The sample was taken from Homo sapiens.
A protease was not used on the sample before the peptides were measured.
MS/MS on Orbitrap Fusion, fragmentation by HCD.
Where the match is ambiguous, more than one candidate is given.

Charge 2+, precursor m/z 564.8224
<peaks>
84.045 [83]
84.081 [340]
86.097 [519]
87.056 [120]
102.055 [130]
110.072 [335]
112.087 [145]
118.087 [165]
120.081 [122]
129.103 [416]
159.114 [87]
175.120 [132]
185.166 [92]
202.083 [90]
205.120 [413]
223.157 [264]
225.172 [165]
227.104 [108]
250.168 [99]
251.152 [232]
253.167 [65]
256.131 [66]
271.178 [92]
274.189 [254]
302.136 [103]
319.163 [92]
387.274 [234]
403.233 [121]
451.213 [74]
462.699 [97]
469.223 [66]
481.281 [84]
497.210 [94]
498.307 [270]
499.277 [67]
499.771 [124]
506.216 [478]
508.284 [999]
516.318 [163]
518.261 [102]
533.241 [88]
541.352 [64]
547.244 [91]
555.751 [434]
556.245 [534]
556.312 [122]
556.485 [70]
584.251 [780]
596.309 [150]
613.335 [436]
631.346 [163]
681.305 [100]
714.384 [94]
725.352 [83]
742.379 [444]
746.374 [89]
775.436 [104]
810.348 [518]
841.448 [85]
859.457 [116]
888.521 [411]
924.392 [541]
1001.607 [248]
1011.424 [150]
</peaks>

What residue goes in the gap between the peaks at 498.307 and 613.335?
A difference of 115.028 is observed; it matches aspartate (D), residue mass 115.027.

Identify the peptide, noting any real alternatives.
RLIDDEVRI, probability 99%

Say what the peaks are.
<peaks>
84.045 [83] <imm. E-H2O>
84.081 [340] <?>
86.097 [519] <imm. L/I>
87.056 [120] <?>
102.055 [130] <imm. E>
110.072 [335] <?>
112.087 [145] <imm. R-NH3>
118.087 [165] <?>
120.081 [122] <?>
129.103 [416] <?>
159.114 [87] <?>
175.120 [132] <?>
185.166 [92] <?>
202.083 [90] <?>
205.120 [413] <?>
223.157 [264] <?>
225.172 [165] <?>
227.104 [108] <?>
250.168 [99] <?>
251.152 [232] <?>
253.167 [65] <b2-NH3+>
256.131 [66] <?>
271.178 [92] <y2-NH3+>
274.189 [254] <?>
302.136 [103] <?>
319.163 [92] <?>
387.274 [234] <y3+>
403.233 [121] <?>
451.213 [74] <?>
462.699 [97] <?>
469.223 [66] <?>
481.281 [84] <b4-NH3+>
497.210 [94] <?>
498.307 [270] <b4+>
499.277 [67] <b8++>
499.771 [124] <?>
506.216 [478] <?>
508.284 [999] <?>
516.318 [163] <y4+>
518.261 [102] <?>
533.241 [88] <?>
541.352 [64] <?>
547.244 [91] <?>
555.751 [434] <?>
556.245 [534] <?>
556.312 [122] <p-NH3++>
556.485 [70] <?>
584.251 [780] <?>
596.309 [150] <b5-NH3+>
613.335 [436] <b5+>
631.346 [163] <y5+>
681.305 [100] <?>
714.384 [94] <a6+>
725.352 [83] <b6-NH3+>
742.379 [444] <b6+>
746.374 [89] <y6+>
775.436 [104] <?>
810.348 [518] <?>
841.448 [85] <b7+>
859.457 [116] <y7+>
888.521 [411] <?>
924.392 [541] <?>
1001.607 [248] <?>
1011.424 [150] <?>
</peaks>